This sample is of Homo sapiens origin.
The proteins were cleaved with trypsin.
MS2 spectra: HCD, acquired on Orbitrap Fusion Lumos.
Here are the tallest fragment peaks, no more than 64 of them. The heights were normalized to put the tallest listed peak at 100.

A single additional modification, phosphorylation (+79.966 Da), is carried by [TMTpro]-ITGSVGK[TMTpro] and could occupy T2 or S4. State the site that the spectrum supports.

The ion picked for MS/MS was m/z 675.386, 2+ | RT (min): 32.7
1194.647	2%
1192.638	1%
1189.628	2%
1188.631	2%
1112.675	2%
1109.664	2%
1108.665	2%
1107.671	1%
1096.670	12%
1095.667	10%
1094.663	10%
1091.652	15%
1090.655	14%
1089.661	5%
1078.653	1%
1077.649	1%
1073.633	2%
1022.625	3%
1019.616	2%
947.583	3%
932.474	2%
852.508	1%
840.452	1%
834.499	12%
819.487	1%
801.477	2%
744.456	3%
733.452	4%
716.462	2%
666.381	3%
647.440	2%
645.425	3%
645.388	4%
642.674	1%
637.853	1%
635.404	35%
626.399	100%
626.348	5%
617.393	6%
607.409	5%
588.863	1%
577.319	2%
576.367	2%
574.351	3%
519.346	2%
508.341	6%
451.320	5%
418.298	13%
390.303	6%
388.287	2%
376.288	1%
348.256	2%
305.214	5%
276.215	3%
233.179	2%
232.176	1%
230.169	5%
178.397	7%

S4, not T2, is consistent with b2+ at 519.346 and b3+ at 576.367. S4 carries the modification: [TMTpro]-ITGS[Phospho]VGK[TMTpro].

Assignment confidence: almost certain
Labelled peaks:
  451.320 y1+
  508.341 y2+
  607.409 y3+
  932.474 y6+
  418.298 b1+
  519.346 b2+
  576.367 b3+
  733.452 y5-H3PO4+
  834.499 y6-H3PO4+
  645.388 b4-H3PO4+
  744.456 b5-H3PO4+
  801.477 b6-H3PO4+
  390.303 a1+
  626.399 prec-H3PO4++
  666.381 prec-H2O++
  305.214 tag ion